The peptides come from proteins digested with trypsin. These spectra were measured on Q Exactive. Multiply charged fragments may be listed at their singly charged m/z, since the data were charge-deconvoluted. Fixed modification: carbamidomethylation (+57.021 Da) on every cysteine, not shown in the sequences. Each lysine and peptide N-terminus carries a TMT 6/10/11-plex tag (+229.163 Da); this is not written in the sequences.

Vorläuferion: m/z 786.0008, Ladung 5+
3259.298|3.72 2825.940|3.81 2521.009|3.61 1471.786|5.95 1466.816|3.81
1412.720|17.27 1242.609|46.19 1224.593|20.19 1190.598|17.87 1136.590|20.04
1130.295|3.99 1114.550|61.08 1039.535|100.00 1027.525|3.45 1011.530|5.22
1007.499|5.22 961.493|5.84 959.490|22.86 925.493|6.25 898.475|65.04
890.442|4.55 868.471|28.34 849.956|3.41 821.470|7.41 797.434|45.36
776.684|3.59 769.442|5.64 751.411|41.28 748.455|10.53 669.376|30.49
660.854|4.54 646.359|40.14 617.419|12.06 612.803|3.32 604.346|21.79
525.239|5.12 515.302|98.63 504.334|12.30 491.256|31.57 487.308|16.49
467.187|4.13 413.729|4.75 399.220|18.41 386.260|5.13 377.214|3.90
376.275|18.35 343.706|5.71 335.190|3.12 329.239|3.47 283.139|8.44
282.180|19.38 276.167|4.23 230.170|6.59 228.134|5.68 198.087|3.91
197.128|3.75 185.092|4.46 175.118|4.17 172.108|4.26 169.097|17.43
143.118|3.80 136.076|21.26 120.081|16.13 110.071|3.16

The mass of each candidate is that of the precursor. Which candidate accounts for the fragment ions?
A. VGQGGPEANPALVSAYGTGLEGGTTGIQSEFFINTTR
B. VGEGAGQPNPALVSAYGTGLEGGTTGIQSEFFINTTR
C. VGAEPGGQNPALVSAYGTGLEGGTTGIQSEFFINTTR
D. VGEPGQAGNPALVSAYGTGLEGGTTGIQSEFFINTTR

Answer: D (VGEPGQAGNPALVSAYGTGLEGGTTGIQSEFFINTTR). Matched b and y ions by option: 16 for A, 17 for B, 17 for C and 20 for D.

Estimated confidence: confident, 99%
Peak assignments: 120.081 -> F immonium, 136.076 -> Y immonium, 169.097 -> internal-PA, 175.118 -> y1, 228.134 -> internal-IN, 230.170 -> whole tag, 276.167 -> y2, 282.180 -> internal-PAL, 283.139 -> internal-PGQ, 329.239 -> b1, 377.214 -> y3, 386.260 -> b2, 487.308 -> a3, 491.256 -> y4, 515.302 -> b3, 525.239 -> internal-PGQAGN, 604.346 -> y5, 612.803 -> y10-H2O++, 669.376 -> b5, 751.411 -> y6, 769.442 -> a6, 797.434 -> b6, 868.471 -> b7, 898.475 -> y7, 925.493 -> b8, 1027.525 -> y8, 1039.535 -> b9, 1114.550 -> y9, 1136.590 -> b10, 1190.598 -> b11-NH3, 1224.593 -> y10-H2O, 1242.609 -> y10, 1412.720 -> y12